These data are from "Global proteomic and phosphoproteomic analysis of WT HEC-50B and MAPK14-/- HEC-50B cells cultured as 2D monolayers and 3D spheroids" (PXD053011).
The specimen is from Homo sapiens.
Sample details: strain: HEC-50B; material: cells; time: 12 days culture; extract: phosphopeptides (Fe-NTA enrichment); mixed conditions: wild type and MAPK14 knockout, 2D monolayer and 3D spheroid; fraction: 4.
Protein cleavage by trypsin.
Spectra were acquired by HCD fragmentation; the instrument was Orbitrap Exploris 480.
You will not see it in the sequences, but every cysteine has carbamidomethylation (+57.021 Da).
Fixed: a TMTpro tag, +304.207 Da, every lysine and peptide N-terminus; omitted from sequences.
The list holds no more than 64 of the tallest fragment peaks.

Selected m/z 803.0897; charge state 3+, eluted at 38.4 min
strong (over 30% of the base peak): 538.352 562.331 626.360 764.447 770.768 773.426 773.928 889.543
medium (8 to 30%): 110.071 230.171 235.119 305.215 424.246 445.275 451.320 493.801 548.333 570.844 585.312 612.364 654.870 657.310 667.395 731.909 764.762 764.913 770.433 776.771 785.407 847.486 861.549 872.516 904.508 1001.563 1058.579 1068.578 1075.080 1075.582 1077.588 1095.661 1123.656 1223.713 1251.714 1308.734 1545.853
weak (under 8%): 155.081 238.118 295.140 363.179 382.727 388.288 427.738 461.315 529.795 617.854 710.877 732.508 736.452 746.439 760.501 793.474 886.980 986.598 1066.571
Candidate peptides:
- RVSLEPHQGPGT[Phospho]PESK (99%)
Elemental formula: C89[13C]14H170N25[15N]4O34P
Precursor mass error: -3.4 ppm
Share of listed intensity explained: 77%
Bonds covered: 12 of 15
Taxon: Homo sapiens
Observed mass: 2406.247 Da
Order not fixed by the main ion series: V2-L4, P10-G11
What each peak is: 764.447 = y4, 889.543 = b5, 773.928 = b12-H3PO4++ isotope, 770.768 = prec-H3PO4+++ isotope, 773.426 = b12-H3PO4++, 626.360 = b8++, 562.331 = b7++, 538.352 = y2, 1123.656 = b7, 654.870 = b9++, 770.433 = prec-H3PO4+++, 861.549 = a5, 451.320 = y1, 1058.579 = y8-H3PO4, 872.516 = b5-NH3, 1095.661 = a7, 445.275 = b5++, 1251.714 = b8, 847.486 = y5-H3PO4, 493.801 = b6++, 1308.734 = b9, 235.119 = internal PH, 305.215 = tag ion, 424.246 = y5-H3PO4++, 667.395 = y3, 1001.563 = y7-H3PO4, 904.508 = y6-H3PO4, 110.071 = immonium H, 1223.713 = a8, 731.909 = b11++, 1545.853 = b12-H3PO4, 732.508 = a4, 710.877 = y11-H3PO4++, 760.501 = b4, 461.315 = b1, 529.795 = y8-H3PO4++, 382.727 = y4++, 986.598 = b6, 363.179 = internal PHQ, 155.081 = internal GP, 746.439 = y4-H2O